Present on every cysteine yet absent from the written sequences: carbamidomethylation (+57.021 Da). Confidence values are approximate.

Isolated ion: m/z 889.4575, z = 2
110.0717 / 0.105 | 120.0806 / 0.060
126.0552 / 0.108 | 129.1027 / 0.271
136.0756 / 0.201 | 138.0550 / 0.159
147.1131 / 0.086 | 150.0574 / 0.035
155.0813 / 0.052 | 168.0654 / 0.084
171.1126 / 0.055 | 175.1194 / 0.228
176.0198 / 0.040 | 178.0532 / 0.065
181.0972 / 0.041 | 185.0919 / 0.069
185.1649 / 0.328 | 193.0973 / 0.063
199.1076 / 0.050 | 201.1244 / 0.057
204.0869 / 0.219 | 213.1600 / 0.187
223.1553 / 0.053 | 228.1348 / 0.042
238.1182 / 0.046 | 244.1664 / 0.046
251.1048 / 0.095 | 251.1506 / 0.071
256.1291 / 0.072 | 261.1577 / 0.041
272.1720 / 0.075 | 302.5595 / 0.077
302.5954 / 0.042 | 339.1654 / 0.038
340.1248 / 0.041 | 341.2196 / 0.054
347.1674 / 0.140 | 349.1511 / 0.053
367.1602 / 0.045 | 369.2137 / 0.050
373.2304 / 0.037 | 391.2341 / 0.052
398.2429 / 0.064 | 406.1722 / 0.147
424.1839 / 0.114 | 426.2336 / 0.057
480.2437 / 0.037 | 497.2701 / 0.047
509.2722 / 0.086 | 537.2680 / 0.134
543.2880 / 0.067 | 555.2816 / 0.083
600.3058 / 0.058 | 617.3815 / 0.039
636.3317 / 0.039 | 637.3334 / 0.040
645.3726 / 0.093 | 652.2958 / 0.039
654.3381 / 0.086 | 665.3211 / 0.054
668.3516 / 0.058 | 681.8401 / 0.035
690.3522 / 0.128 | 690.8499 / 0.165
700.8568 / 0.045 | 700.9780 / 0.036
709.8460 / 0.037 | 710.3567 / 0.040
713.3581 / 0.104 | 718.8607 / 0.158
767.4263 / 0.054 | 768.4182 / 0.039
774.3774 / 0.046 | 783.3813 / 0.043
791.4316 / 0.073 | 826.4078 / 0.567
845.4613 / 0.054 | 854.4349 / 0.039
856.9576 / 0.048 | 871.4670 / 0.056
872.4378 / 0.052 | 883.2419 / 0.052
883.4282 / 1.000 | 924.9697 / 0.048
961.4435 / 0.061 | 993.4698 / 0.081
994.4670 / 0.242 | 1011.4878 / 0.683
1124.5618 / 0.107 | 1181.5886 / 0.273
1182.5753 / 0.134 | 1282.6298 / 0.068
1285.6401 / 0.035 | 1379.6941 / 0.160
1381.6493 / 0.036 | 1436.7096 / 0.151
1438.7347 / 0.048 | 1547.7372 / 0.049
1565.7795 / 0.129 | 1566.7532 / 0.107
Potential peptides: {"IVEGPTGIQGP(ox)P(ox)GPVGDR": "90%"}
PTMs: oxidation on P11 and oxidation on P12
Mass error: -0.1 ppm
Backbone bonds with an ion: 14 of 17
Source protein: Eukaryotic translation initiation factor 3 subunit H (GEV33_011822, A0A8J6HAS0)
Species: Tenebrio molitor
Measured neutral mass: 1776.900 Da
Identified fragments:
155.08	int GP
171.11	int GI
175.12	y1
181.10	int PT-H2O
185.16	a2
199.11	int PT
213.16	b2
238.12	int GPT-H2O
256.13	int GPT
347.17	y3
369.21	int PTGI
480.24	int P(ox)P(ox)GPV
497.27	int PTGIQ
537.27	int P(ox)P(ox)GPVG
543.29	y5
600.31	y6
636.33	b7-H2O
654.34	b7
681.84	y14-NH3++
690.35	y14++
690.85	y14++ isotope
709.85	y15-H2O++
710.36	y15-NH3++
713.36	y7
718.86	y15++
767.43	b8
774.38	y16-H2O++
783.38	y16++
826.41	y8
883.43	y9
993.47	y10-H2O
994.47	y10-NH3
1011.49	y10
1124.56	y11
1181.59	y12
1282.63	y13
1379.69	y14
1436.71	y15
1547.74	y16-H2O

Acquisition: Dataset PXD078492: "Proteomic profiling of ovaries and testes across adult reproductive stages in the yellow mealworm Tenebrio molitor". The analysed material came from Tenebrio molitor. The study profiles the proteomes of adult yellow mealworm gonads to follow reproductive ageing. Ovaries and testes were taken from one eclosion cohort at 1, 20 and 50 days after eclosion: newly emerged adults, peak oviposition and post-peak. The sample: material: ovary; time: 1 days post-eclosion. The proteins were cleaved with trypsin. Spectra were recorded on Q Exactive HF using HCD fragmentation.